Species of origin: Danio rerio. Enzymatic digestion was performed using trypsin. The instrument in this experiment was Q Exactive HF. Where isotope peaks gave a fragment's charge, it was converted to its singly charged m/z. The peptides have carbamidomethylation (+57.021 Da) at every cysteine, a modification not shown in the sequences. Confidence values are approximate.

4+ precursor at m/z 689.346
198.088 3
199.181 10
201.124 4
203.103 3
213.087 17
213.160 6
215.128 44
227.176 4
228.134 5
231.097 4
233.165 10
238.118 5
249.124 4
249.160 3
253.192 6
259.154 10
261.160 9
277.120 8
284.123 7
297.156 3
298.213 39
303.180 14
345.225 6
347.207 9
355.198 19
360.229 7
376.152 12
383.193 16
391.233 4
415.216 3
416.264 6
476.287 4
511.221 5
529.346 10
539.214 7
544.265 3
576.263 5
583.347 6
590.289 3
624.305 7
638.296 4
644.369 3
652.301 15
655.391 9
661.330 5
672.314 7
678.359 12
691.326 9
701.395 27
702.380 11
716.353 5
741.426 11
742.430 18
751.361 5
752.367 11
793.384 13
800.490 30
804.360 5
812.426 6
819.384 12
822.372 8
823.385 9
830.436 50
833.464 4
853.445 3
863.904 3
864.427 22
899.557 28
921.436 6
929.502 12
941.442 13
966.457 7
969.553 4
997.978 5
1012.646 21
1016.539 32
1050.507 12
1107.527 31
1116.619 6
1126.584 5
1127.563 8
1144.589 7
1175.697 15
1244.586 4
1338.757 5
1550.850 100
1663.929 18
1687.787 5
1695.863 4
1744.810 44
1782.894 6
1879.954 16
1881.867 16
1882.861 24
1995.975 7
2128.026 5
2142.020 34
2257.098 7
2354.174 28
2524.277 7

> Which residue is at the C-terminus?
Arginine (R).

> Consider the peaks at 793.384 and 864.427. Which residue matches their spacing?
The gap is 71.043, which matches alanine (A), residue mass 71.037.

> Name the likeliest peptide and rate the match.
ETAVVIFLHGLGDTGHGWADAMTSIR
Confidence: high, 99%

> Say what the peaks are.
| m/z | ion |
|---|---|
| 1744.81 | y17 |
| 2142.02 | y20 |
| 1107.53 | y10 |
| 2354.17 | y22 |
| 1882.86 | y18 iso1 |
| 864.43 | y8 |
| 213.09 | b2-H2O |
| 383.19 | b4-H2O |
| 1881.87 | y18 |
| 941.44 | y18++ |
| 793.38 | y7 |
| 678.36 | y6 |
| 1050.51 | y9 |
| 752.37 | y21+++ |
| 360.23 | int. VIF |
| 284.12 | b3-H2O |
| 2524.28 | y24 |
| 1687.79 | y16 |
| 661.33 | y6-NH3 |
| 997.98 | y19++ |
| 228.13 | int. GLG |
| 231.10 | b2 |
| 1244.59 | y11 |
| 476.29 | y4 |
| 203.10 | a2 |
| 863.90 | y17-H2O++ |

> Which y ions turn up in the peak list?
y4, y6, y7, y8, y9, y10, y11, y16, y17, y18, y19, y20, y21, y22 and y24.

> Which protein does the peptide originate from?
Acyl-protein thioesterase 2 isoform X1 (lypla2, A0AC58HXN1), residues 23 to 48.

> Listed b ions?
b2.

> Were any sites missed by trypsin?
It has none.